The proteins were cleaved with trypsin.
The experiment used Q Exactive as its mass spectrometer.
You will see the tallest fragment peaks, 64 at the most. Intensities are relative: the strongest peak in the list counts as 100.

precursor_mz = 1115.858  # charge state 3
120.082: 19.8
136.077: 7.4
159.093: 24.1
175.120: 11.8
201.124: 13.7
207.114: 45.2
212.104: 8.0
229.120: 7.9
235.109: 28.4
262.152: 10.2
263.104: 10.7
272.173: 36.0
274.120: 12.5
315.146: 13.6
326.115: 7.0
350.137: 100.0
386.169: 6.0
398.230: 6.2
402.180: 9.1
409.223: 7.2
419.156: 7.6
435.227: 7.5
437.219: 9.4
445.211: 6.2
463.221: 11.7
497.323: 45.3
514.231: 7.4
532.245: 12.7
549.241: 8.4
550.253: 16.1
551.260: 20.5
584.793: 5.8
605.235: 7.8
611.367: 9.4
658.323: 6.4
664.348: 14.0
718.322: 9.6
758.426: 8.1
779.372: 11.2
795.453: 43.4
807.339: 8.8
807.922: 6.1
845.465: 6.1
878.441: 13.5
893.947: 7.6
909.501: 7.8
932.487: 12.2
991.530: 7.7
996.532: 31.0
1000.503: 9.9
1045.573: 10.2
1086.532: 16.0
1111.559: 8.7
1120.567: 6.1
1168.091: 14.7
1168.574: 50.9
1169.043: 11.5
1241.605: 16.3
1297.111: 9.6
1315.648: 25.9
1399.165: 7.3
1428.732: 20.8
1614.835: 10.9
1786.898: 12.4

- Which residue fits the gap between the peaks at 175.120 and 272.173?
  Peak-to-peak difference 97.053; matches proline (P), residue mass 97.053.

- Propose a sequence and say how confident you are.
  SFDLSWQFYGDNVGDSVLFGDSNPSNPKPR (0.99)

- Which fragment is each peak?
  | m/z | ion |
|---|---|
| 350.14 | b3 |
| 1168.57 | y11 |
| 497.32 | y4 |
| 207.11 | a2 |
| 795.45 | y7 |
| 272.17 | y2 |
| 996.53 | y9 |
| 235.11 | b2 |
| 1315.65 | y12 |
| 159.09 | imm W |
| 1428.73 | y13 |
| 120.08 | imm F |
| 1241.61 | y23(2+) |
| 550.25 | b5 |
| 1086.53 | y21(2+) |
| 201.12 | internal LS |
| 315.15 | internal WQ |
| 532.25 | b5-H2O |
| 274.12 | internal SW |
| 1786.90 | y17 |
| 175.12 | y1 |
| 463.22 | b4 |
| 1614.84 | y15 |
| 263.10 | internal FD |
| 1000.50 | y19(2+) |
| 1297.11 | y24-NH3(2+) |
| 718.32 | b6-H2O |
| 611.37 | y5 |
| 402.18 | internal SWQ |
| 1111.56 | y10 |
| 212.10 | internal NP |
| 229.12 | internal DL |
| 909.50 | y8 |
| 893.95 | y17(2+) |
| 435.23 | a4 |
| 136.08 | imm Y |
| 658.32 | y12(2+) |
| 398.23 | y7(2+) |
| 445.21 | b4-H2O |
| 807.92 | y15(2+) |
| 386.17 | internal GDNV |
| 584.79 | y11(2+) |

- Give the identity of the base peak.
  m/z 350.137 corresponds to b3, i.e. the first 3 residues (SFD), charge 1+.

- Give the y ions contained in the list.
  y1, y2, y4, y5, y7, y8, y9, y10, y11, y12, y13, y15, y17, y19, y21 and y23.